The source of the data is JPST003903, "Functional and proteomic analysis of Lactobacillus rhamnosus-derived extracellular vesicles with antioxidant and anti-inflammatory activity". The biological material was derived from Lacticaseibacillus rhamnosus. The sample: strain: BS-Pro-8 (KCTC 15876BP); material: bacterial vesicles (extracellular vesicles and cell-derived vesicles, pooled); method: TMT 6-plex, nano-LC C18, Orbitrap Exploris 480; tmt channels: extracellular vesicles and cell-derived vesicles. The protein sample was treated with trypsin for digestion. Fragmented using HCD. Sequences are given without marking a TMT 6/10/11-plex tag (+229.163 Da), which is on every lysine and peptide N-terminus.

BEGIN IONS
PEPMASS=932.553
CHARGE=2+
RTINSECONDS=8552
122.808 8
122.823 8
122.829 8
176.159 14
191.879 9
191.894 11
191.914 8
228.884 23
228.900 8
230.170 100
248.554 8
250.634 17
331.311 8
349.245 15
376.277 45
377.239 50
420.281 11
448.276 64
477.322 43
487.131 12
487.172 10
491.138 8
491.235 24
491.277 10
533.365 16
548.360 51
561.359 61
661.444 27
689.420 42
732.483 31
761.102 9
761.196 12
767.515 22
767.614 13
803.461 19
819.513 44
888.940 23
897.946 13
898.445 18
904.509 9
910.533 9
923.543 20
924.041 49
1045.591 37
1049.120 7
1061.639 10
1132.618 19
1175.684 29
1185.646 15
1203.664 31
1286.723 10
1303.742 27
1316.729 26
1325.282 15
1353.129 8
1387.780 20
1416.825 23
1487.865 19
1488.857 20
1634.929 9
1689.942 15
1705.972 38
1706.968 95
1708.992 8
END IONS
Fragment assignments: y1 (376.277) | y2 (477.322) | y3 (548.360) | y4 (661.444) | y5 (732.483) | y6 (819.513) | y8 (1061.639) | y9 (1175.684) | y10 (1303.742) | y11 (1416.825) | y12 (1487.865) | b1 (377.239) | b2 (448.276) | b3 (561.359) | b4 (689.420) | b5 (803.461) | b7 (1045.591) | b8 (1132.618) | b9 (1203.664) | b10 (1316.729) | b11 (1387.780) | y10-NH3 (1286.723) | b9-H2O (1185.646) | a1 (349.245) | a2 (420.281) | a3 (533.365) | precursor-H2O++ (923.543) | precursor-NH3++ (924.041) | intact tag (230.170) | y12 13C (1488.857)
Leading candidate: FALQNELSALATK (prob. 99%)
Modified residues: only the fixed ones | Calculated monoisotopic mass: 1863.0871 Da | Intensity explained: 65% | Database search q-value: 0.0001